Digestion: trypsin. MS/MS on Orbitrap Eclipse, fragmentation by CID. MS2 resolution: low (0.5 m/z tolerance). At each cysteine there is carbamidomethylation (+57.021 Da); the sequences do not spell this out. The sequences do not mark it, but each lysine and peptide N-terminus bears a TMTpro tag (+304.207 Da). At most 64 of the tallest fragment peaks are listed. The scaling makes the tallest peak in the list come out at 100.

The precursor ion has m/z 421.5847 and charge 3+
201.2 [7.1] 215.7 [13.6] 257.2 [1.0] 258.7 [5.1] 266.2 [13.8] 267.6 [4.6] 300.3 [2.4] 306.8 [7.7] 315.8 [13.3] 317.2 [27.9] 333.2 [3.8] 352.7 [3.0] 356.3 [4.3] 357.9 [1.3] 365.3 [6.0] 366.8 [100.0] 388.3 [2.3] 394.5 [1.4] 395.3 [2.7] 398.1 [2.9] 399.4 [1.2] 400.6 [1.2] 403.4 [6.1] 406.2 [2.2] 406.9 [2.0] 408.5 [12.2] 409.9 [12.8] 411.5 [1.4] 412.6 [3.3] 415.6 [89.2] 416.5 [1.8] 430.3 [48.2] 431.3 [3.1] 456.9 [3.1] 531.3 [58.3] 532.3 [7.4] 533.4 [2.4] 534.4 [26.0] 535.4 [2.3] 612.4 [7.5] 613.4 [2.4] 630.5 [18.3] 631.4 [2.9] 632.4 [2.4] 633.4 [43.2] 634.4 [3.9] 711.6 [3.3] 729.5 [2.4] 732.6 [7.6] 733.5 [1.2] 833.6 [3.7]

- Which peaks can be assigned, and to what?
  333.2 y3 +GTR
430.3 y4 +P
215.7 y4++
531.3 y5 +T
266.2 y5++
630.5 y6 +V
315.8 y6++
729.5 y7 +V
365.3 y7++
406.2 b1 +T
534.4 b2 +Q
633.4 b3 +V
317.2 b3++
732.6 b4 +V
366.8 b4++
833.6 b5 +T
612.4 y6-H2O
408.5 b5-H2O++
456.9 b6-H2O++
415.6 parent-H2O+++
431.3 y4 isotope
532.3 y5 isotope
535.4 b2 isotope
631.4 y6 isotope
634.4 b3 isotope
733.5 b4 isotope

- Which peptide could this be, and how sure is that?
  TQVVTPGTR (99%)

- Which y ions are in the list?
  y3, y4, y5, y6 and y7.

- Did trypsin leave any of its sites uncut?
  Zero missed sites.

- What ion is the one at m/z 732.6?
  m/z 732.6 is assigned as b4, that is, the first 4 residues (TQVV), charge 1+.